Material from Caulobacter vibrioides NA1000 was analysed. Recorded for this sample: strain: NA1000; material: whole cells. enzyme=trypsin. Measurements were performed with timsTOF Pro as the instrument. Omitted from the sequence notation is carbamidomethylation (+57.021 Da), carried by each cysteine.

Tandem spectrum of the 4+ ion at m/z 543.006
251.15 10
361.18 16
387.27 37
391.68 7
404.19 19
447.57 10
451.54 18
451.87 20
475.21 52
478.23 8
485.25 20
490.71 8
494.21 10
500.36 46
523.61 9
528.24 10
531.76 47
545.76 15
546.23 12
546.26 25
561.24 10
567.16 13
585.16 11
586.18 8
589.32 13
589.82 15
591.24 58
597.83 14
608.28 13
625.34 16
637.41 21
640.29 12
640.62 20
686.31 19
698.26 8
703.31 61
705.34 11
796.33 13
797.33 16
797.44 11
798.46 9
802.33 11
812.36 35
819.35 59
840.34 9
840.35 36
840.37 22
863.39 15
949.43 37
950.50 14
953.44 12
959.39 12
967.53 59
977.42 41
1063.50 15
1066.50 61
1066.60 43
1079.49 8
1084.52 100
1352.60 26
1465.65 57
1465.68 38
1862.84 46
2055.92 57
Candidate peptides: {"IHGTDRDSAHFLDLDDEGR": "highly likely, 90%"}
PTMs: none
Molecular formula: C90H137N29O34
Theoretical neutral mass: 2167.9883 Da
Bond coverage: 8 of 18
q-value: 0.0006
Taxon: Caulobacter vibrioides
Measured neutral mass: 2167.995 Da
Assigned peaks:
- 361.18: y3
- 591.24: y5
- 819.35: y7
- 1079.49: y9
- 640.29: y17+++
- 2055.92: y18
- 251.15: b2
- 953.44: b9
- 545.76: b10++
- 1465.68: b13
- 686.31: y6-H2O
- 802.33: y7-NH3
- 640.62: y17+++ M+1